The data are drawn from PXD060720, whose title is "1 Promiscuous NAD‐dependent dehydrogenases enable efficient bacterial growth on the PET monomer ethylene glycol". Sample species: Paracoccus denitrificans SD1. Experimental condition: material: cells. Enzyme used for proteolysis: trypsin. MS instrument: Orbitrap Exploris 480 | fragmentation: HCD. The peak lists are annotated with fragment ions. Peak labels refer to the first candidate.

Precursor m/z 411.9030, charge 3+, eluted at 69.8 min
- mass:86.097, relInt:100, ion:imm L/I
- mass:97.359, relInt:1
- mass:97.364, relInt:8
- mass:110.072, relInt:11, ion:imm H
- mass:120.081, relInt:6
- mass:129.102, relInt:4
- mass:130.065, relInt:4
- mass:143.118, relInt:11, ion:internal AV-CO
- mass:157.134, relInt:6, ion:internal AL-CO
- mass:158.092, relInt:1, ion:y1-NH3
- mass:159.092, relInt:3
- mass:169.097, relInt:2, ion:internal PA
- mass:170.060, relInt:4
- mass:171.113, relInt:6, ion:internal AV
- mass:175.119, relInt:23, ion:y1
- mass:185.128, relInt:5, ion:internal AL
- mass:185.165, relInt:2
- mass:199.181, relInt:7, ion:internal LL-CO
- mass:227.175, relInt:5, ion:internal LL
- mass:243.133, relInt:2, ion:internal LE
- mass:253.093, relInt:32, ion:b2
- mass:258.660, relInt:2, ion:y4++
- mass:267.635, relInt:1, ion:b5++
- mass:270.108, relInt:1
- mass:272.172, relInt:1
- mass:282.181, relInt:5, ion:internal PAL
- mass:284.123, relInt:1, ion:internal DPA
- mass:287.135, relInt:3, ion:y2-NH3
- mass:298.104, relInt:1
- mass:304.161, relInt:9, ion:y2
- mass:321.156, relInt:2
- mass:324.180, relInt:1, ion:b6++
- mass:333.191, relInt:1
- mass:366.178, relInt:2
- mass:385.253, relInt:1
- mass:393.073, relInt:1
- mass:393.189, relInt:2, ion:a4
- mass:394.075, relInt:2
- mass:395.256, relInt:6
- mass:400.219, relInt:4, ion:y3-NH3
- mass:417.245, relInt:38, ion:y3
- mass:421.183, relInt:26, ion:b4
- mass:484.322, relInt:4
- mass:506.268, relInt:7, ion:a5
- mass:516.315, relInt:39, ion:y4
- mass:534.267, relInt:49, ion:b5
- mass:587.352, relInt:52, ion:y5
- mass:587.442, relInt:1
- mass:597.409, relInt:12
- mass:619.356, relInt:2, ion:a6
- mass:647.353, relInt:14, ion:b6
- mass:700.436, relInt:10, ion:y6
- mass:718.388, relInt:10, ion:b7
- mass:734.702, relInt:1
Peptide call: HDPALLAVLER
Posterior probability: 0.99
Other candidates: n/a
Explained intensity: 87%; Measured neutral mass: 1232.687 Da; Residues whose order the peaks leave open: H1-D2, P3-A4